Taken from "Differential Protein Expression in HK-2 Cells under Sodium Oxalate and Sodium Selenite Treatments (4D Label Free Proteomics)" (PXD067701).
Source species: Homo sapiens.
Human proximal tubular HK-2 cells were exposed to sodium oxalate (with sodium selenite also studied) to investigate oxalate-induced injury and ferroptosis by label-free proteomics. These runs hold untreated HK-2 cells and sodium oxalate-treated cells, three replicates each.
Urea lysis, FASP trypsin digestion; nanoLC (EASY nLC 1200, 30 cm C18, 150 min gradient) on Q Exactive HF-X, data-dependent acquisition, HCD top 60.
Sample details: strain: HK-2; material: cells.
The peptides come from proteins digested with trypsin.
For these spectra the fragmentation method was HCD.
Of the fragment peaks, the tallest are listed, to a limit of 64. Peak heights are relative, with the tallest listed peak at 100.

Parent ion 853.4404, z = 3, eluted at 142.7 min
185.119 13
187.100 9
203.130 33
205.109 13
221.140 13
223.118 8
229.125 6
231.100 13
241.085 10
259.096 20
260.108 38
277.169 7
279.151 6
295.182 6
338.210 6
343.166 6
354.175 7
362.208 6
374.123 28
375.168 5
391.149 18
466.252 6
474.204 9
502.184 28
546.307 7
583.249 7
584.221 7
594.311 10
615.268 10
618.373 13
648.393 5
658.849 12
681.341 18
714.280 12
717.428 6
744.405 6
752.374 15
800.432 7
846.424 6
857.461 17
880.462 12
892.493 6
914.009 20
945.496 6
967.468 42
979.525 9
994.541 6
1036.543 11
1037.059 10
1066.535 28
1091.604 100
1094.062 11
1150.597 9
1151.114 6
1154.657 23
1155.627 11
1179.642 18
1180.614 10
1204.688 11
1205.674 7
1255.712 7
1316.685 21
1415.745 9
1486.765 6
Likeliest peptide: EELDNMLNLAVHLVSQASGAGAYR (firm, 99%)
Chemical formula: C109H176N32O37S
Monoisotopic mass: 2557.2595 Da
Precursor mass error: +15.6 ppm
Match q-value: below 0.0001
Protein match: Integrator complex subunit 5 (INTS5, Q6P9B9)
Precursor neutral mass: 2557.299 Da
Order taken from the database: S15-Q16, G19-A20, G21-R24
What each peak is: 967.468 y10; 1066.535 y11; 1316.685 y13; 914.009 y18^2; 259.096 b2; 681.341 y7; 1179.642 y12; 857.461 y17^2; 752.374 y8; 231.100 a2; 658.849 y13^2; 714.280 b6-18; 1094.062 y21^2; 1036.543 y20^2; 594.311 y6; 241.085 b2-18; 474.204 int LDNM; 979.525 y19^2; 1415.745 y14; 1150.597 y22^2; 584.221 b5-17; 583.249 b5-18; 800.432 y16^2; 354.175 b3-18; 343.166 int LDN; 466.252 y4; 1486.765 y15